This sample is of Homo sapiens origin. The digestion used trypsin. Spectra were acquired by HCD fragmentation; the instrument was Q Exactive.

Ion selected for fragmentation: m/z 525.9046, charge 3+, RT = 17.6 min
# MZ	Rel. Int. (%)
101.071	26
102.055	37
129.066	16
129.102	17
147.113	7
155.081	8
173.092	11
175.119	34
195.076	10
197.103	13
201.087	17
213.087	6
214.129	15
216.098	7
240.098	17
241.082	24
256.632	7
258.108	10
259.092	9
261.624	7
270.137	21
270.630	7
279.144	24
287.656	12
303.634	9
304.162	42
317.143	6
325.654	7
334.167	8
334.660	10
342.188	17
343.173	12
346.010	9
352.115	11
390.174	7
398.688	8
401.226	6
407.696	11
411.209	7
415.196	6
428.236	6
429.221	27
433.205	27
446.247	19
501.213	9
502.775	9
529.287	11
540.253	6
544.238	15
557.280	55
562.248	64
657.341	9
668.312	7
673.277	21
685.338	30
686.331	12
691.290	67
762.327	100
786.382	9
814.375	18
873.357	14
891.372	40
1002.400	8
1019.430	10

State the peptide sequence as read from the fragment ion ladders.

Neutral precursor mass: 1574.692 Da, from m/z 525.9046 at charge 3+.

The y series goes from the C-terminus, and its starting value is water plus a proton (19.018):
y1 175.119: +156.101 = R
y2 304.162: +129.043 = E
y3 433.205: +129.043 = E
y4 562.248: +129.043 = E
y5 691.290: +129.042 = E
y6 762.327: +71.037 = A
y7 891.372: +129.045 = E
y8 1019.430: +128.058 = Q
Gap between the last y ion and the whole peptide (MH+): 556.27 = unidentified residues

b ions, from the N-terminus, starting at a proton (1.007):
b2 214.129: +213.122 = perhaps G + R, or N + V (order unknown)
b3 342.188: +128.059 = Q
b4 429.221: +87.033 = S
b5 557.280: +128.059 = Q
b6 685.338: +128.058 = Q
b7 814.375: +129.037 = E

So far the sequence reads [gap 213.122]QSQQEAEEEER, with masses in place of the unread parts.

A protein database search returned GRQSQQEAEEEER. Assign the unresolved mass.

213.122 Da is GR, whose residues add up to 213.123.
Total: 1574.692 Da calculated, 1574.692 Da from the precursor.

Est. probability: 0.99
Fragment ions: 762.327 [y6]; 691.290 [y5]; 562.248 [y4]; 557.280 [b5]; 304.162 [y2]; 891.372 [y7]; 102.055 [immonium E]; 175.119 [y1]; 685.338 [b6]; 433.205 [y3]; 429.221 [b4]; 101.071 [immonium Q]; 279.144 [b5++]; 241.082 [int(EE-H2O)]; 673.277 [y5-H2O]; 270.137 [b5-H2O++]; 814.375 [b7]; 240.098 [int(QE-H2O)]; 201.087 [int(EA)]; 342.188 [b3]; 214.129 [b2]; 544.238 [y4-H2O]; 873.357 [y7-H2O]; 197.103 [b2-NH3]; 343.173 [b6++]; 529.287 [a5]; 173.092 [int(EA-CO)]; 407.696 [b7++]; 334.660 [b6-NH3++]; 258.108 [int(QE)]; 1019.430 [y8]; 657.341 [a6]; 501.213 [y8-H2O++]; 259.092 [int(EE)]; 786.382 [a7]; 398.688 [b7-H2O++]; 334.167 [b6-H2O++]; 1002.400 [y8-NH3]; 411.209 [b4-H2O]; 216.098 [int(QS)]; 668.312 [b6-NH3]; 270.630 [b5-NH3++]; 540.253 [b5-NH3]; 401.226 [a4]; 415.196 [y3-H2O]